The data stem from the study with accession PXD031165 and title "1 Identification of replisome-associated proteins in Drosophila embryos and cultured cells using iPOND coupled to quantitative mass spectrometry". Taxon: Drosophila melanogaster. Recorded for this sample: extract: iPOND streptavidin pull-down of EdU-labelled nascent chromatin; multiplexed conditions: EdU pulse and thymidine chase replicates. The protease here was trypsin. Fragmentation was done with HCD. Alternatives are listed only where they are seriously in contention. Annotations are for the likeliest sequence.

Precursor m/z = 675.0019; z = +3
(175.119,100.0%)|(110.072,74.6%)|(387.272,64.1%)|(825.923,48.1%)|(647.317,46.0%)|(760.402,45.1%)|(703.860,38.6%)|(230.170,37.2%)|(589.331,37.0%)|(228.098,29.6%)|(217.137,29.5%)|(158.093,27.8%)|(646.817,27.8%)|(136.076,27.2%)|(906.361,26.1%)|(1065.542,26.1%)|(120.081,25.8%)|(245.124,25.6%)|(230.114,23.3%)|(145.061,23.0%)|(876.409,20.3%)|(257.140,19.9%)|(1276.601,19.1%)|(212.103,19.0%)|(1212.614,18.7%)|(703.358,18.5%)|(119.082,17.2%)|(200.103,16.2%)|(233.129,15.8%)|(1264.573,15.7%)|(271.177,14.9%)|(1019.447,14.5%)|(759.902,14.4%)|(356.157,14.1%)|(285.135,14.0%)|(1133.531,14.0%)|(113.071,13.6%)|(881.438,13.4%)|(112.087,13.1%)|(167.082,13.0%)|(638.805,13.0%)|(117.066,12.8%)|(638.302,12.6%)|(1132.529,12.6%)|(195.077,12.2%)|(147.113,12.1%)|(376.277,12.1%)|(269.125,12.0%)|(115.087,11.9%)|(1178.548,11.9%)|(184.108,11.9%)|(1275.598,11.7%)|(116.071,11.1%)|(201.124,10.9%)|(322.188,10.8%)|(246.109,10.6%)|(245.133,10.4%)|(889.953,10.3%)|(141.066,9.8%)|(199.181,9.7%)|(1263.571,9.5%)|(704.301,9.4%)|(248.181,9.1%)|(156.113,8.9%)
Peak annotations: y1 175.119, y3 387.272, y5 589.331, y8 876.409, y11(2+) 646.817, y12(2+) 703.358, y13(2+) 759.902, b2 145.061, b3 246.109, y1-NH3 158.093, y2-NH3 271.177, y10-NH3 1178.548, y11-NH3 1275.598, y11-NH3(2+) 638.302, b3-H2O 228.098, b4-H2O 356.157, a2 117.066, internal PYRGDD 704.301, immonium R-NH3 112.087, immonium Y 136.076, y11-NH3(2+) M+1 638.805
Sequence: SGTQMILPYRGDDSDVIR - 99%
Mods: none
Calculated monoisotopic mass: 2021.9840 Da
Mass error: -0.1 ppm
Explained intensity: 38%
Backbone bonds with an ion: 9 of 17
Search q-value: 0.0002
Order not shown by the fragments: S1-G2, Q4-M5, P8-R10, G11-D13, S14-D15, V16-I17